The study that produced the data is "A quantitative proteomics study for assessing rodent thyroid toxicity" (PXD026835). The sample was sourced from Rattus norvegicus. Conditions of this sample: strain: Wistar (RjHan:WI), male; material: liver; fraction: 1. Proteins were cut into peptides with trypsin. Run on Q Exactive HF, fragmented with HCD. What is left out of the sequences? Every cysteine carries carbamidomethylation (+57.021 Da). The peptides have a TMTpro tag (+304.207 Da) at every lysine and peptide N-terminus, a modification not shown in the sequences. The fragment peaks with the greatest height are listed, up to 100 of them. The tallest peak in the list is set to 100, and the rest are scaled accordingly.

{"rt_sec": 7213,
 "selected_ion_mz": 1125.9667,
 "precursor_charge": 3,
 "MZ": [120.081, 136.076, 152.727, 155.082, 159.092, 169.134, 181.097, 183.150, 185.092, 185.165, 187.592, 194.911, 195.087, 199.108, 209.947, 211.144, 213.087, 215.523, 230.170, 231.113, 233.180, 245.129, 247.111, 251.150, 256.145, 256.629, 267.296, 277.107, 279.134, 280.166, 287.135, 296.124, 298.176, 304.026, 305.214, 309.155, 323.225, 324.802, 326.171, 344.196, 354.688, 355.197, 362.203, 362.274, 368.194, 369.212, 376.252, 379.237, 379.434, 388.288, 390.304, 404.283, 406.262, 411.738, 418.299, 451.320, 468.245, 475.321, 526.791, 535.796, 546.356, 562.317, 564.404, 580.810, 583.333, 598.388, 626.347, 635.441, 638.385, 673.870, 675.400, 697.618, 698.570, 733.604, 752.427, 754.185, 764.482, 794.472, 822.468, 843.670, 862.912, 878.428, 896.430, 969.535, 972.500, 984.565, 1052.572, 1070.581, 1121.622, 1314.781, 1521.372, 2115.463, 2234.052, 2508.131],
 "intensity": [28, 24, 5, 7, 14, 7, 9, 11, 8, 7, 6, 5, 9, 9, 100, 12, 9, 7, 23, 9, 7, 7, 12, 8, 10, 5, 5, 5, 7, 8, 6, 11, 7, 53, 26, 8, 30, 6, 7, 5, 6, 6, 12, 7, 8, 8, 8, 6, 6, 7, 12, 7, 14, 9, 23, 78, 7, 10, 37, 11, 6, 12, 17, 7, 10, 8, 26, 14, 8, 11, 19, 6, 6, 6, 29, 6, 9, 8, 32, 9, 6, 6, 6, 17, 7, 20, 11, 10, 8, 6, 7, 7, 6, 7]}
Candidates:
#1 TYGPVFTLYLGSQPTVILHGYEAIK - high, 90%
Calculated monoisotopic mass: 3374.8775 Da | Precursor error: +0.2 ppm | Explained intensity: 30% | Backbone bonds with an ion: 11 of 24 | Precursor neutral mass: 3374.878 Da
Assigned peaks: immonium F 120.081, immonium Y 136.076, internal PTV-H2O 280.166, internal PTV 298.176, tag ion 305.214, internal PVF 344.196, b1 406.262, y1 451.320, y2 564.404, b3 626.347, y3 635.441, y4 764.482, a5 794.472, b5 822.468, b6 969.535, y6 984.565, b7-H2O 1052.572, b7 1070.581, y7 1121.622